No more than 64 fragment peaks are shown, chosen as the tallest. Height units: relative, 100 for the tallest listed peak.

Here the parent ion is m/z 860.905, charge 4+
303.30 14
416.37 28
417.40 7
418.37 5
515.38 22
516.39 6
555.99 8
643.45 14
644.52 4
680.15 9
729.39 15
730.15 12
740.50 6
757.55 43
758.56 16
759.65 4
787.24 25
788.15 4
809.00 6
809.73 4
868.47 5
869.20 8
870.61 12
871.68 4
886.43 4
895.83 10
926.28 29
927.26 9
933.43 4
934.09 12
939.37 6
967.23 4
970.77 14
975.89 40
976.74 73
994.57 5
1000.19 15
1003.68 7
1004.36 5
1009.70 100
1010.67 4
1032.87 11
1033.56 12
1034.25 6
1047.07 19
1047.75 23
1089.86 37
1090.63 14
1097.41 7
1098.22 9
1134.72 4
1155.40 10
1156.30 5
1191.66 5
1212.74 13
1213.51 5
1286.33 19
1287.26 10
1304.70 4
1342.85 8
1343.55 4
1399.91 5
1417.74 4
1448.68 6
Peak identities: 303.30 y2 +QR, 416.37 y3 +L, 515.38 y4 +V, 643.45 y5 +Q, 757.55 y6 +N, 870.61 y7 +I, 555.99 b6^2, 680.15 b8^2 +TF, 729.39 b9^2 +V, 868.47 b11^2 +DY, 975.89 b13^2 +DV, 1155.40 b16^2 +DED, 1212.74 b17^2 +D, 1286.33 b18^2 +M(+15.99), 1342.85 b19^2 +I, 895.83 b19^3, 1399.91 b20^2 +N, 1047.07 b23^3 +QVL, 1089.86 b24^3 +Q, 740.50 y6-17, 787.24 b10^2 or y13-18^2, 926.28 b12^2 or y15-18^2, 1032.87 b14^2 or y17-18^2, 417.40 y3 isotope, 516.39 y4 isotope, 644.52 y5 isotope, 758.56 y6 isotope, 871.68 y7 isotope
Matches:
- (+304.21)-HRFSYDTFVDYDVDEDDM(+15.99)INQVLQR (99%)
Formula: C143[13C]7H222N39[15N]O51S
Backbone bonds with an ion: 14 of 24
Observed mass: 3439.591 Da

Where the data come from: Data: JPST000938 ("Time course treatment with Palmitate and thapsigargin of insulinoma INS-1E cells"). Biological source: Rattus rattus. The sample: material: INS-1E insulinoma cells; strain: INS-1E. The proteins had been digested by trypsin. MS instrument: LTQ Orbitrap Velos | fragmentation: CID. Fragment m/z values are accurate only to about 0.5.